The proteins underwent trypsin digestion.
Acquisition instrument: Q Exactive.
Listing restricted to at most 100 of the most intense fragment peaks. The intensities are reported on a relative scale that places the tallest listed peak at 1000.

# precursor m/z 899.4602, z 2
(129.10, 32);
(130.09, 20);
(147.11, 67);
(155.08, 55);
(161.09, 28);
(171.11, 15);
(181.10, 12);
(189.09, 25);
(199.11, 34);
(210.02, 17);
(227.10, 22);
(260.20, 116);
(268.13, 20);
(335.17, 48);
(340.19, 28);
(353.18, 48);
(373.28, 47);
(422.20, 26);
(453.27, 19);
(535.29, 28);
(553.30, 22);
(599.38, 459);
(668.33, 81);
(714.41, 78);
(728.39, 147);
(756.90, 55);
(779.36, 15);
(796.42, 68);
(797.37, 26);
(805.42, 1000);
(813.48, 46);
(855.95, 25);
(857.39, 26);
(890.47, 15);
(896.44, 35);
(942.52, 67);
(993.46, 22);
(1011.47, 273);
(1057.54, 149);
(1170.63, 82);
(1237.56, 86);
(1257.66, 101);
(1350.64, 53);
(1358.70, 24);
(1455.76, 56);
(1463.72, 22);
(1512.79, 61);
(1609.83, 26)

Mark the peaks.
147.11 is y1 +K | 260.20 is y2 +L | 373.28 is y3 +I | 599.38 is y5 +PE | 714.41 is y6 +D | 813.48 is y7 +V | 942.52 is y8 +E | 1057.54 is y9 +D | 1170.63 is y10 +L | 1257.66 is y11 +S | 1358.70 is y12 +T | 1455.76 is y13 +P | 728.39 is y13(2+) | 1512.79 is y14 +G | 756.90 is y14(2+) | 1609.83 is y15 +P | 805.42 is y15(2+) | 855.95 is y16(2+) +T | 189.09 is b2 +ST | 129.10 is y1-H2O | 130.09 is y1-NH3 | 796.42 is y15-H2O(2+) | 268.13 is b3-H2O | 422.20 is b5-H2O | 161.09 is a2 | 890.47 is precursor-H2O(2+) | 155.08 is int. PG | 171.11 is int. TP-CO | 181.10 is int. TP-H2O | 199.11 is int. TP | 227.10 is int. PE | 340.19 is int. PEI | 353.18 is int. TPGP | 453.27 is int. PEIL | 553.30 is int. PGPTSL

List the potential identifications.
{"STPGPTSLDEVDPEILK": "near certain"}

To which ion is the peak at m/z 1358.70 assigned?
For m/z 1358.70, the assignment is y12: the last 12 residues (TSLDEVDPEILK), charge 1+.

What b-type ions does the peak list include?
b2.

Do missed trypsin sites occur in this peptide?
No, none.